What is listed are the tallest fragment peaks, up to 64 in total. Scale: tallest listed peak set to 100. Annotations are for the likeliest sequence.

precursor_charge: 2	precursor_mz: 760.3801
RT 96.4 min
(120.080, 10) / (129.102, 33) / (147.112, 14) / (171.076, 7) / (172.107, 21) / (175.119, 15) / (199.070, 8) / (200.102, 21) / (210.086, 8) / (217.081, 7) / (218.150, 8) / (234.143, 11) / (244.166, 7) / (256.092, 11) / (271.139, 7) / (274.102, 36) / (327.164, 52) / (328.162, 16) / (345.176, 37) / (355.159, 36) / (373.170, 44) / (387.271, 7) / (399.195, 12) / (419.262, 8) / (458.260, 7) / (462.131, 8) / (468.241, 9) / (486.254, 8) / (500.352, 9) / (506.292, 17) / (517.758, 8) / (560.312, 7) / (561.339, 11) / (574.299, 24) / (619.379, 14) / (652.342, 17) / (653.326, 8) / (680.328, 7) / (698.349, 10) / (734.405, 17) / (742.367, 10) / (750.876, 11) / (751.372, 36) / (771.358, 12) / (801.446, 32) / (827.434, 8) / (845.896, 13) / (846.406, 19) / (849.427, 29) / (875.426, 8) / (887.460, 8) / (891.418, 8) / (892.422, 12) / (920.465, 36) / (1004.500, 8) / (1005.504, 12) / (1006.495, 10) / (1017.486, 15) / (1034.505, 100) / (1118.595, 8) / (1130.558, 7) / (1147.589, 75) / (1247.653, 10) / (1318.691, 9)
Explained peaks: {"147.11": "y1", "234.14": "y2", "419.26": "y3", "506.29": "y4", "619.38": "y5", "734.41": "y6", "849.43": "y7", "920.47": "y8", "1034.51": "y9", "517.76": "y9++", "1147.59": "y10", "574.30": "y10++", "652.34": "y12++", "217.08": "b2", "274.10": "b3", "373.17": "b4", "486.25": "b5", "129.10": "y1-H2O", "1017.49": "y9-NH3", "1130.56": "y10-NH3", "199.07": "b2-H2O", "256.09": "b3-H2O", "355.16": "b4-H2O", "468.24": "b5-H2O", "653.33": "b7-H2O", "345.18": "a4", "458.26": "a5", "751.37": "precursor-H2O++"}
What it could be:
* ESGVINADDLSK[+57.0215]SK (fairly confident)
Elemental formula: C62H106N18O26; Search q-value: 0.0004; Residues the ladder does not order: E1-S2

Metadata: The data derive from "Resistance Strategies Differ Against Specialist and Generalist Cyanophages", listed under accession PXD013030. Conditions of this sample: organism: Synechococcus; treatment: cyanophage infection. The enzyme used for digestion was trypsin. Fragmentation was carried out by HCD, with Q Exactive as the instrument.